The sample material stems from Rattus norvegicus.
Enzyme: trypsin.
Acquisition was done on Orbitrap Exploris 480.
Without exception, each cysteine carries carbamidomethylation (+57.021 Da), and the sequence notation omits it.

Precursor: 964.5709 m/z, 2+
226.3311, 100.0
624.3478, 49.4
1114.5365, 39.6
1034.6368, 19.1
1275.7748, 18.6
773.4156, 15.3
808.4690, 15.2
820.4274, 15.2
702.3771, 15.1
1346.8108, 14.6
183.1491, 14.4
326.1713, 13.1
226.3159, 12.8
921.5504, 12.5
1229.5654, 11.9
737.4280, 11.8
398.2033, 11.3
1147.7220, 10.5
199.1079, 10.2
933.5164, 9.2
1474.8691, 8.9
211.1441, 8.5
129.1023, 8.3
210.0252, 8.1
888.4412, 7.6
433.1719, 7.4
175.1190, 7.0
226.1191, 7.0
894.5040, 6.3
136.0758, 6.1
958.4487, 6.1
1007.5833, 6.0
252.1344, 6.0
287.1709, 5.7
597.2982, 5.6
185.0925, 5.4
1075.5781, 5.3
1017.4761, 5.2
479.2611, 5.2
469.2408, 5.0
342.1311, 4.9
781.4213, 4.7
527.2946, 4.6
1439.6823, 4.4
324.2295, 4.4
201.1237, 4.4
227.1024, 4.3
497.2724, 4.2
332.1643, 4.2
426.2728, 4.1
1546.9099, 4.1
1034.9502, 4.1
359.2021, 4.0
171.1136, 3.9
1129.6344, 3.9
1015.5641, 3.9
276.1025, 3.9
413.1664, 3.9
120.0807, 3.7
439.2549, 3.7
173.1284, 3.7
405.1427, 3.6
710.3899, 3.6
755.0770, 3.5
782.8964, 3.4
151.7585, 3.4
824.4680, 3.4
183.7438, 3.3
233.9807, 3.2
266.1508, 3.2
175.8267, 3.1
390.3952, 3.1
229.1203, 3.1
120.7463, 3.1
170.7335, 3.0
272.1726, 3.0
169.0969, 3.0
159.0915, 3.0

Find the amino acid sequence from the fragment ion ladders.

For the precursor at m/z 964.5709 in charge state 2+, the neutral mass is 1927.127 Da.

y ions, from the C-terminus, starting at water plus a proton (19.018):
y1 175.1190: +156.1012 = R
y2 272.1726: +97.0536 = P
y3 359.2021: +87.0295 = S
y5 527.2946: +168.0925 = a gap consistent with A + P
y6 624.3478: +97.0532 = P
y7 737.4280: +113.0802 = L/I
y8 808.4690: +71.0410 = A
y9 921.5504: +113.0814 = L/I
y10 1034.6368: +113.0864 = L/I
y11 1147.7220: +113.0852 = L/I
y(n) 1275.7748: +128.0528 = a gap consistent with Q, or A + G
y(n) 1346.8108: +71.0360 = A
y(n) 1474.8691: +128.0583 = Q
Difference between MH+ and the last y ion: 453.27 = a gap (residues unknown)

From a start of one proton (1.007), the b ions read from the N-terminal end:
b(n) 710.3899: +709.3826 = a gap (residues unknown)
b(n) 781.4213: +71.0314 = A
b(n) 894.5040: +113.0827 = L/I
b(n) 1007.5833: +113.0793 = L/I

Given the precursor mass, the b ion at 710.3899 and the y ion at 1275.7748 break bonds that are 57.02 apart: G

The steps fix (453.27 Da)QAGALLLALP(168.0925 Da)SPR, where a mass stands for residues that they leave open. Read L as L or I.

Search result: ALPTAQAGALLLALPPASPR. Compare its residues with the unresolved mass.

453.27 Da is ALPTA, whose residues add up to 453.259.
168.0925 Da is PA, whose residues add up to 168.090.
The peptide's calculated mass is 1927.125 Da.

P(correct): 99%
Interpreted peaks: 175.1190: y1; 266.1508: int. PPA; 272.1726: y2; 359.2021: y3; 398.2033: int. PTAQ; 469.2408: int. PTAQA; 527.2946: y5; 624.3478: y6; 710.3899: b8; 737.4280: y7; 781.4213: b9; 808.4690: y8; 894.5040: b10; 921.5504: y9; 1007.5833: b11; 1034.6368: y10; 1147.7220: y11; 1275.7748: y13; 1346.8108: y14; 1474.8691: y15